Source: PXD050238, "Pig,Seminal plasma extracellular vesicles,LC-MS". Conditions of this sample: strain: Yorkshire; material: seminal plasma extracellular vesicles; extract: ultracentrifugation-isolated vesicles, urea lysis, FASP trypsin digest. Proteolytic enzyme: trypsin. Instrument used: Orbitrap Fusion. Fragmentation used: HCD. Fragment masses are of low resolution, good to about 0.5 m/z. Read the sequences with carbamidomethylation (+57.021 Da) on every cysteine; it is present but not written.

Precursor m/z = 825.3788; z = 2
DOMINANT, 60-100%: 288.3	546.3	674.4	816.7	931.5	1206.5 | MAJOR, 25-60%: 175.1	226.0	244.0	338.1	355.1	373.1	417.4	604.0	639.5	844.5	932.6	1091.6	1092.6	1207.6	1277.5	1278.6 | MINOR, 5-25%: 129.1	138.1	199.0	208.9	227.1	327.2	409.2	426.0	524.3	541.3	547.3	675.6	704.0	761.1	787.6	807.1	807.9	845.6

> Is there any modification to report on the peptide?
No, nothing to report.

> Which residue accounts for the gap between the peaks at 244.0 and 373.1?
The peaks are 129.1 apart, matching glutamate (E) with residue mass 129.0.

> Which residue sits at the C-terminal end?
Arginine, R.

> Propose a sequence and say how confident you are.
ENEADCSGLKEELR, 0.99

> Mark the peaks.
175.1: y1
226.0: b2-H2O
244.0: b2
288.3: y2
355.1: b3-H2O
373.1: b3
417.4: y3
426.0: b4-H2O
541.3: b5-H2O
546.3: y4
547.3: y4 13C
604.0: y10++
639.5: y11++
674.4: y5
704.0: y12++
761.1: y13++
787.6: y6
816.7: parent-H2O++
844.5: y7
845.6: y7 13C
931.5: y8
932.6: y8 13C
1091.6: y9
1092.6: y9 13C
1206.5: y10
1207.6: y10 13C
1277.5: y11
1278.6: y11 13C